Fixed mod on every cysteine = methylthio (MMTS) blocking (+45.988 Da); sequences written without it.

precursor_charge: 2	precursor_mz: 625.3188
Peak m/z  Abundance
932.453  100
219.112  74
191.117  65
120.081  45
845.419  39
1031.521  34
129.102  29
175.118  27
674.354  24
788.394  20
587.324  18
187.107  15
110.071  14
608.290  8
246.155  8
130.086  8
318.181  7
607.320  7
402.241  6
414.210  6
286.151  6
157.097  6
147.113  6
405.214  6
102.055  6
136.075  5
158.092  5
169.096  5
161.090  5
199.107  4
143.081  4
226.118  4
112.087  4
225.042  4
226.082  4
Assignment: AFVSGNSGQGVAR
Conf.: 0.99
Other contenders: nothing close
Molecular formula: C52H84N18O18
Error: +1.6 ppm
Bonds covered: 9 of 12
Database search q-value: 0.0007
Protein match: Protein ECM21 (ECM21, P38167)
Location: 995-1007
Organism: Saccharomyces cerevisiae
Neutral mass: 1248.623 Da
Cleavage: one end was not made by the enzyme
Fragment assignments: 175.118: y1 | 246.155: y2 | 402.241: y4 | 587.324: y6 | 674.354: y7 | 788.394: y8 | 845.419: y9 | 932.453: y10 | 1031.521: y11 | 219.112: b2 | 318.181: b3 | 405.214: b4 | 158.092: y1-17 | 414.210: y9-18(2+) | 191.117: a2 | 129.102: int(GV-28) | 157.097: int(GV) | 169.096: int(VS-18) | 187.107: int(VS) | 112.087: immonium R-17 | 120.081: immonium F

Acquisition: Sample: Saccharomyces cerevisiae. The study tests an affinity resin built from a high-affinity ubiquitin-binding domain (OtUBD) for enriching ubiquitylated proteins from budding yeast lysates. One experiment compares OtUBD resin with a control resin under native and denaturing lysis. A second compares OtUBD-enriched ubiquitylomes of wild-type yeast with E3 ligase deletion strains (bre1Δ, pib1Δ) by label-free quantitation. Experimental condition: material: whole cell lysate, affinity pulldown eluate; medium: YPD; time: mid-exponential phase. The peptides come from proteins digested with trypsin. Instrument: Q Exactive.